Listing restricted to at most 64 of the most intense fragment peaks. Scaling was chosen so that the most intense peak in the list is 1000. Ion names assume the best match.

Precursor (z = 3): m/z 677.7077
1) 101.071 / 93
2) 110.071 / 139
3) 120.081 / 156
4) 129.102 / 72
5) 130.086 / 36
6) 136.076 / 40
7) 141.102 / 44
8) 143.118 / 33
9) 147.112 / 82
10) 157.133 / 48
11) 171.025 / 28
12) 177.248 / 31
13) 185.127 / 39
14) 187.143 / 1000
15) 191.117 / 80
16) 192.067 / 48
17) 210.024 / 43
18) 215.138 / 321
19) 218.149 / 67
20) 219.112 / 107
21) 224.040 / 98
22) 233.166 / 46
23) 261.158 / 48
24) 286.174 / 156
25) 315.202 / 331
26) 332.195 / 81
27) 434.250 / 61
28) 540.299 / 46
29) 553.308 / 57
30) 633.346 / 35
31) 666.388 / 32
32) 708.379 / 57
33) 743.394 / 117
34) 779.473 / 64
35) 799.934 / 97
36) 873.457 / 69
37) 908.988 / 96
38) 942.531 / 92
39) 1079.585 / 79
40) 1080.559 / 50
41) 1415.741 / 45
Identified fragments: immonium H at 110.07, immonium F at 120.08, y1-H2O at 129.10, y1-NH3 at 130.09, immonium Y at 136.08, y1 at 147.11, int LA-CO at 157.13, int LA at 185.13, a2 at 187.14, int AF-CO at 191.12, b2 at 215.14, y2 at 218.15, int AF at 219.11, int FL at 261.16, b3 at 286.17, y3 at 315.20, int LAF at 332.20, y4-H2O at 434.25, y9++ at 540.30, y5 at 553.31, y6 at 666.39, y13++ at 743.39, y7 at 779.47, y14++ at 799.93, y15++ at 873.46, y16++ at 908.99, y8 at 942.53, y9 at 1079.59
Putative peptide: TLAFLASTFHYLLTHPAK
Certainty: 99%
Calculated monoisotopic mass: 2030.0989 Da
Error: +1.1 ppm
Explained intensity: 85%

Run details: Digestion enzyme: trypsin. Instrument for these spectra: Q Exactive HF.